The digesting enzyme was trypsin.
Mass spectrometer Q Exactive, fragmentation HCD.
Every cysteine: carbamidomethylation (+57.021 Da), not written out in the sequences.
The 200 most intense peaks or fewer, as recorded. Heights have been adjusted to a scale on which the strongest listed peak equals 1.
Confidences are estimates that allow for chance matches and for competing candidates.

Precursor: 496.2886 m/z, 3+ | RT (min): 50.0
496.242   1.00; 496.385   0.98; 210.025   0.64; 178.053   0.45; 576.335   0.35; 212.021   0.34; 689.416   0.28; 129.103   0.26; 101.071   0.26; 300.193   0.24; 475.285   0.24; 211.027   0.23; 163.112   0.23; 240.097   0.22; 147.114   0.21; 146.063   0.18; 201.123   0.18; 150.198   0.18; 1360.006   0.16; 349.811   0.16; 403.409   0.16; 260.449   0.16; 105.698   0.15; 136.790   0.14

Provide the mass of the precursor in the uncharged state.
(m/z − 1.00728) × 3 = 1485.844 Da.

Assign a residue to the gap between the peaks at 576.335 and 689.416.
A difference of 113.081 is observed; it matches leucine or isoleucine (L/I), residue mass 113.084.

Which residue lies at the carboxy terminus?
Lysine [K].

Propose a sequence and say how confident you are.
ISVLEQQLTSLQK [almost certain]

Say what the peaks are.
147.11 = y1; 475.29 = y4; 576.34 = y5; 689.42 = y6; 201.12 = b2; 300.19 = b3; 129.10 = y1-H2O; 101.07 = imm Q

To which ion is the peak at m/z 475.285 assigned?
m/z 475.285 is y4: the last 4 residues (SLQK), charge 1+.

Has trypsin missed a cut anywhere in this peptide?
None present.